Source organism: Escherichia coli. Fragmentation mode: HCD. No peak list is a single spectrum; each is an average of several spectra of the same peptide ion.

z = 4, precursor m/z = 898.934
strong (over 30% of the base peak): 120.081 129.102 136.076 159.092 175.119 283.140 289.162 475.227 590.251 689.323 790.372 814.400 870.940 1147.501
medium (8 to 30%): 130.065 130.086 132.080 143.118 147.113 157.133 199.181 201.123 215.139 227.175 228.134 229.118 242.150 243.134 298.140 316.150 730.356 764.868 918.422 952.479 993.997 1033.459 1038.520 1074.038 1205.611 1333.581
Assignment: KADC(+57.02)AAIAEIYNHAVLYTAAIWNDQTVDADNR, probability 99%
Modifications: carbamidomethylation on C4
Calculated monoisotopic mass: 3591.7052 Da
Share of listed intensity explained: 66%
Bond coverage: 17 of 31
Protein: L-amino acid N-acyltransferase MnaT (mnaT, P76112)
Labelled peaks: 136.08 imm(Y); 159.09 imm(W); 175.12 y1; 201.12 TV internal; 215.14 EI-28 internal; 243.13 EI internal; 289.16 y2; 298.14 b3-17; 316.15 TVD internal; 475.23 y4; 590.25 y5; 689.32 y6; 730.36 b7; 764.87 b14(2+); 790.37 y7; 814.40 b15(2+); 870.94 b16(2+); 918.42 y8; 952.48 b17(2+); 994.00 b18-18(2+); 1033.46 y9; 1038.52 b19(2+); 1074.04 b20(2+); 1147.50 y10; 1333.58 y11